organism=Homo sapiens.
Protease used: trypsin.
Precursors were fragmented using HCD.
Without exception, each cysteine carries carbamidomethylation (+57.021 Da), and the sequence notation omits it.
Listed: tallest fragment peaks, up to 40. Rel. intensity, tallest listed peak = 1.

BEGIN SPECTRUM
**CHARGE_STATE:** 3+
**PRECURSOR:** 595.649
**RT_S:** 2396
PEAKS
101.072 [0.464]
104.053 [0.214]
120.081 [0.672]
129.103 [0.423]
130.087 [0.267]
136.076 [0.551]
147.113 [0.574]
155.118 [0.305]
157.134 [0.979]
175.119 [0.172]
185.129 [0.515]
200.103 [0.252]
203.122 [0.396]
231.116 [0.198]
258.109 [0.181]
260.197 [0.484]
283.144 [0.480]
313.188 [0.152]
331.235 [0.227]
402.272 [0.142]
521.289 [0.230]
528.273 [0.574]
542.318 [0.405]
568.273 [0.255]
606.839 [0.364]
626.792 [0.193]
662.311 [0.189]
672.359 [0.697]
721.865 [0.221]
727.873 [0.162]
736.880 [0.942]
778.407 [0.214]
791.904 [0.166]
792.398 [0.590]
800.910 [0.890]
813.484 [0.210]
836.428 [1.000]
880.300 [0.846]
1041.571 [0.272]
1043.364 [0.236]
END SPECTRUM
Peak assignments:
147.113,y1
260.197,y2
331.235,y3
402.272,y4
813.484,y8
542.318,y10^2
606.839,y11^2
672.359,y12^2
736.880,y13^2
800.910,y14^2
836.428,y15^2
185.129,b2
313.188,b3
129.103,y1-H2O
130.087,y1-NH3
727.873,y13-H2O^2
791.904,y14-H2O^2
792.398,y14-NH3^2
157.134,a2
200.103,internal AQ
258.109,internal QQ(deam)
101.072,Q immonium
104.053,M immonium
Rank 1: LAQQ(deam)MENRPSVQAALK (0.98)
Mods: deamidation on Q4
Elemental formula: C75H129N23O25S
Monoisotopic mass: 1783.9251 Da
Source protein: Chromatin target of PRMT1 protein (CHTOP, Q9Y3Y2)
Protein's organism: Homo sapiens
Neutral mass: 1783.925 Da
Residues the ladder does not order: N7-R8, P9-Q12